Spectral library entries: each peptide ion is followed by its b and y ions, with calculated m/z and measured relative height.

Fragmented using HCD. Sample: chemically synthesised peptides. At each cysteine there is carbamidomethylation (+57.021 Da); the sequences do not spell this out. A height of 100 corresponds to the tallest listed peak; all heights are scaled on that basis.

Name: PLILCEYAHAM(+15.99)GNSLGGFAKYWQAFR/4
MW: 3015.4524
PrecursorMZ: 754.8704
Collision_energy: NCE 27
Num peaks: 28
175.119 4 y1+
211.144 100 b2+
324.228 48 b3+
437.312 11 b4+
499.764 7 y7++
521.283 7 y4+
535.283 4 y8++
549.276 7 b9++
665.838 4 y11++
686.332 7 y18+++
707.362 11 y5+
764.365 7 y20+++
787.361 4 b14++
807.380 7 y21+++
851.428 7 y15++
860.723 48 y22+++
870.426 22 y6+
898.418 63 y23+++
899.098 93 b24+++
900.924 4 b17++
924.946 7 y16++
936.112 67 y24+++
960.465 15 y17++
973.807 15 y25+++
974.458 22 b18++
998.521 7 y7+
1028.994 7 y18++
1069.558 4 y8+

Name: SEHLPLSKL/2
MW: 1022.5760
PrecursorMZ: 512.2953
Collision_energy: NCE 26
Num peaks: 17
132.102 5 y1+
217.082 8 b2+
260.197 19 y2+
347.229 16 y3+
354.141 68 b3+
404.258 90 y7++
446.748 21 b8++
460.313 3 y4+
467.225 84 b4+
468.779 6 y8++
557.366 100 y5+
564.278 5 b5+
670.450 33 y6+
677.362 30 b6+
764.394 36 b7+
807.509 18 y7+
892.489 6 b8+

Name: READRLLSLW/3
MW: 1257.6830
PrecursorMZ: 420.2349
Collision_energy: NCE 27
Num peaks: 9
205.097 36 y1+
314.662 4 b5++
318.181 2 y2+
371.204 3 b6++
427.746 8 b7++
471.262 80 b8++
472.215 2 b4+
527.804 100 b9++
941.516 1 b8+

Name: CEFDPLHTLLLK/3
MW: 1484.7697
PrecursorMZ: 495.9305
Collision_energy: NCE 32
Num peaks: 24
147.113 62 y1+
260.197 33 y2+
290.081 51 b2+
362.739 33 y6++
373.281 10 y3+
419.281 6 y7++
437.149 11 b3+
450.189 8 b7++
467.808 100 y8++
486.365 9 y4+
500.713 16 b8++
525.321 20 y9++
552.176 25 b4+
557.255 7 b9++
587.413 31 y5+
598.856 23 y10++
649.229 7 b5+
663.377 6 y11++
724.472 41 y6+
762.313 7 b6+
837.556 6 y7+
934.608 17 y8+
1113.503 5 b9+
1226.587 3 b10+

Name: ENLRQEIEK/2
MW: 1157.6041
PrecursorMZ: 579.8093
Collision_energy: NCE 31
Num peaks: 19
147.113 65 y1+
244.093 9 b2+
276.155 47 y2+
385.693 13 b6++
389.239 19 y3+
442.235 4 b7++
458.267 3 y7++
506.757 4 b8++
513.278 9 b4+
515.288 23 y8++
518.282 4 y4+
641.337 8 b5+
646.341 7 y5+
770.379 97 b6+
802.442 6 y6+
883.463 85 b7+
915.526 7 y7+
1012.506 100 b8+
1029.569 6 y8+